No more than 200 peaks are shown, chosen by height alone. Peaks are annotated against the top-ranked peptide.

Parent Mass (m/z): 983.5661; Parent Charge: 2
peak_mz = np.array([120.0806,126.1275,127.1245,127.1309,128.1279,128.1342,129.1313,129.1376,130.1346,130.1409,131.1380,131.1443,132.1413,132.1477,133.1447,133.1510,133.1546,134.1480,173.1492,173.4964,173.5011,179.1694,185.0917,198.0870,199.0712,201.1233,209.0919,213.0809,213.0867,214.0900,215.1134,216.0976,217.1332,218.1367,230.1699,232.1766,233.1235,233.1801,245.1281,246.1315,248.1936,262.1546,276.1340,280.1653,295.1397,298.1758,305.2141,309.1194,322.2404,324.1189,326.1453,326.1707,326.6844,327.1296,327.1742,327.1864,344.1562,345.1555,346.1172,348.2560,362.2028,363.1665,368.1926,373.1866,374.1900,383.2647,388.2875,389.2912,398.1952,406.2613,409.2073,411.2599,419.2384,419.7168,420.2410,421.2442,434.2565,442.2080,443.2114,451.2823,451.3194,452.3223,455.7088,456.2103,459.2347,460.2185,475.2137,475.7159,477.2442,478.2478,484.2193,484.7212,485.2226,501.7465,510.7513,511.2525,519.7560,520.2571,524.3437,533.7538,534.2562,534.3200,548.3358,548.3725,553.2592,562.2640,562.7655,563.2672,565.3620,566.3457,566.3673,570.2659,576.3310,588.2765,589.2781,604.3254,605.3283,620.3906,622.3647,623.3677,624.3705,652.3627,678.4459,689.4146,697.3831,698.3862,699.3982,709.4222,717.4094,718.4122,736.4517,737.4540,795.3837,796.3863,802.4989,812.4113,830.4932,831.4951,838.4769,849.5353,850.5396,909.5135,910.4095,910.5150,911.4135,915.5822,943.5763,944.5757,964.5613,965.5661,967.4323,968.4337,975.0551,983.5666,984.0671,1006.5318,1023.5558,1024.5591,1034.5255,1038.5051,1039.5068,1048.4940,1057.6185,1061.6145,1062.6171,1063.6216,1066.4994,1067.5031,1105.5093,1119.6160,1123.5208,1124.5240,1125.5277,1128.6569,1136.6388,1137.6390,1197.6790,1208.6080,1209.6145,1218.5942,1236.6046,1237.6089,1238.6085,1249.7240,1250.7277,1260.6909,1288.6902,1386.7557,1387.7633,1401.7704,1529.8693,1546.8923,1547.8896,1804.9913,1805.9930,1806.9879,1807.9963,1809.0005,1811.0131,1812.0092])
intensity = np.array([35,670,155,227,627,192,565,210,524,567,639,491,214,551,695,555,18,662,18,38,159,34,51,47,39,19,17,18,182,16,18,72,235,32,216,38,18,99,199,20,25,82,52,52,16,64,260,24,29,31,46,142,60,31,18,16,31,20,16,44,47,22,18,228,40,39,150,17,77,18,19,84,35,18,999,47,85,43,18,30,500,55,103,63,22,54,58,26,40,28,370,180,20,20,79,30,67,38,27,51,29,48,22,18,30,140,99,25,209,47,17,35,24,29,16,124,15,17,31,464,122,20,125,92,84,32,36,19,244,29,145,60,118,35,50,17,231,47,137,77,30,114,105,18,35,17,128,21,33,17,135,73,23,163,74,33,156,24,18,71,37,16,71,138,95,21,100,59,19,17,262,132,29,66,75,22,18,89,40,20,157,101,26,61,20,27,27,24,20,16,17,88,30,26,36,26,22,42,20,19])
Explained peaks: 420.24 [b1]; 133.14 [reporter]; 126.13 [reporter]; 134.15 [reporter]; 131.14 [reporter]; 128.13 [reporter]; 130.14 [reporter]; 129.13 [reporter]; 133.15 [reporter]; 132.15 [reporter]; 130.13 [reporter]; 451.32 [y1]; 131.14 [reporter]; 305.21 [cleaved tag]; 717.41 [b4]; 830.49 [b5]; 127.13 [reporter]; 132.14 [reporter]; 129.14 [reporter]; 565.36 [y2]; 128.13 [reporter]; 983.57 [precursor(2+)]; 1023.56 [y6]; 127.12 [reporter]; 838.48 [y4]; 943.58 [b6]; 678.45 [y3]; 604.33 [b3]; 909.51 [y5]; 689.41 [a4]; 1546.89 [y11]; 411.26 [int. PSLL]; 1136.64 [y7]; 984.07 [precursor(2+) M+1]; 1057.62 [b7]; 1128.66 [b8]; 298.18 [int. PSL]; 1249.72 [y8]; 452.32 [y1 M+1]; 280.17 [int. PSL-H2O]; 802.50 [a5]; 831.50 [b5 M+1]; 421.24 [b1 M+1]; 699.40 [b4-H2O]; 1006.53 [y6-NH3]; 1547.89 [y11 M+1]; 718.41 [b4 M+1]; 524.34 [int. PSLLI]; 1260.69 [a9]; 1288.69 [b9]; 1024.56 [y6 M+1]; 576.33 [a3]; 975.06 [precursor-NH3(2+)]; 548.34 [y2-NH3]; 1137.64 [y7 M+1]; 944.58 [b6 M+1]; 1250.73 [y8 M+1]; 910.52 [y5 M+1]; 133.15 [reporter]; 915.58 [a6]; 566.37 [y2 M+1]; 1529.87 [y11-NH3]; 1119.62 [y7-NH3]; 346.12 [int. NAC(cam)]; 1401.77 [b10]; 605.33 [b3 M+1]
Ranking:
- (tmtpro)-DPSLLINAC(cam)LNK(tmtpro) [99%]
Mods: a TMTpro tag on the N-terminus, carbamidomethylation on C9 and a TMTpro tag on K12 | Elemental formula: C74[13C]14H150N18[15N]4O25S | Calculated mass: 1965.1214 Da | Precursor error: -1.9 ppm | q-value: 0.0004

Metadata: Source organism: Rattus norvegicus. Experimental condition: material: whole brain. Proteolytic enzyme: trypsin. Tandem mass spectra were obtained on Orbitrap Fusion by means of HCD fragmentation.